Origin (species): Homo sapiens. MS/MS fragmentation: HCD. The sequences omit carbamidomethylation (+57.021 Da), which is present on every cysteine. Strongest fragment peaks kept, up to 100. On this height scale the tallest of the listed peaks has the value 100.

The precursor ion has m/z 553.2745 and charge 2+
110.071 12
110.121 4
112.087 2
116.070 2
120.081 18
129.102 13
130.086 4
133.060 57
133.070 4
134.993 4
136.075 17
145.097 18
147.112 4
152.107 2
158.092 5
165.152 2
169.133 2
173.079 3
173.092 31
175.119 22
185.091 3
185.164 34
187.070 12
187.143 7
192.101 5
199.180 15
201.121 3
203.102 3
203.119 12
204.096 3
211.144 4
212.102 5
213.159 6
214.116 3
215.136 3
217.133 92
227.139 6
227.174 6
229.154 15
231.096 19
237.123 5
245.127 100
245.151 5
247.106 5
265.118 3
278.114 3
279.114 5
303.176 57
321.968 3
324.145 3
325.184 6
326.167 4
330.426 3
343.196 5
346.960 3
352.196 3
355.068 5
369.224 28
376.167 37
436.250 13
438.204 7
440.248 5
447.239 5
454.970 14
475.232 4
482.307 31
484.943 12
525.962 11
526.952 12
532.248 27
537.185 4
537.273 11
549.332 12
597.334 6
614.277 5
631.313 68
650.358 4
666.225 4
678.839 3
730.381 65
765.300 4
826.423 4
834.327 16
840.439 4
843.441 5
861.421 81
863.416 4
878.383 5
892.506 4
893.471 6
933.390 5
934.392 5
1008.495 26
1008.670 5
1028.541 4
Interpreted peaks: 175.119 (y1 +R); 303.176 (y3 +AG); 532.248 (y5 +ND); 631.313 (y6 +V); 730.381 (y7 +V); 861.421 (y8 +M); 1008.495 (y9 +F); 245.127 (b2 +PF); 376.167 (b3 +M); 475.232 (b4 +V); 158.092 (y1-NH3); 217.133 (a2); 447.239 (a4); 187.070 (int DA); 214.116 (int VN); 279.114 (int FM); 112.087 (imm. R-NH3); 120.081 (imm. F)
Assignment: PFMVVNDAGR
Assignment confidence: firm
Chemical formula: C48H76N14O14S
Error: -3.8 ppm
Explained intensity: 50%
Backbone bonds with an ion: 7 of 9
Source protein: Heat shock cognate 71 kDa protein (HSPA8, P11142)
Protein positions: 91-100
Species: Homo sapiens
Precursor neutral mass: 1104.534 Da
Order not fixed by the main ion series: N6-D7, A8-G9